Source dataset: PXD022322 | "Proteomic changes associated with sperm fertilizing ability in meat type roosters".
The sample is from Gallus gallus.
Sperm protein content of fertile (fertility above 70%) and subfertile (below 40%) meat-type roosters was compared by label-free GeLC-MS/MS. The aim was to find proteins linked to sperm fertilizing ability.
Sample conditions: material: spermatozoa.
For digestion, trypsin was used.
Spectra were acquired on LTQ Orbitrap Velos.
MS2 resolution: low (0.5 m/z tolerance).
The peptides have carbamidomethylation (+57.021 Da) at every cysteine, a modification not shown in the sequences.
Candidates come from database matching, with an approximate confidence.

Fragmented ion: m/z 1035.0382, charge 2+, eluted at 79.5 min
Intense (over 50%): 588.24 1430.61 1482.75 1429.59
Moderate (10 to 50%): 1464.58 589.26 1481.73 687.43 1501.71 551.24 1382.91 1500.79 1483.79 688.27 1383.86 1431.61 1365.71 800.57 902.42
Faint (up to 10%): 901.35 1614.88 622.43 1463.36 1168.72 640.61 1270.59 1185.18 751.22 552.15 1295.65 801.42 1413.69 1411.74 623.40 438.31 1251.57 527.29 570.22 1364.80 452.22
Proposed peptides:
* SVVGLLAPECAATLVPSGDGR (prob. 0.90)
Modifications: only the fixed ones
Chemical formula: C88H149N25O30S
Calculated mass: 2068.0623 Da
Explained intensity: 55%
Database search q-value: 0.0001
Protein: hexokinase (HK3, A0A8V0Y5M6)
Protein's organism: Gallus gallus
Identified fragments:
b5-18 438.31
b6-18 551.24
b6-18 isotope 552.15
y6-18 570.22
y6 588.24
y6 isotope 589.26
b7-18 622.43
b7 640.61
y7 687.43
y7 isotope 688.27
y15^2+ 751.22
y8 800.57
y8 isotope 801.42
y9 901.35
b12 1168.72
b13-18 1251.57
b14-18 1364.80
b14 1382.91
b14 isotope 1383.86
y14-18 1411.74
y14 1429.59
b15 1481.73
y15 1500.79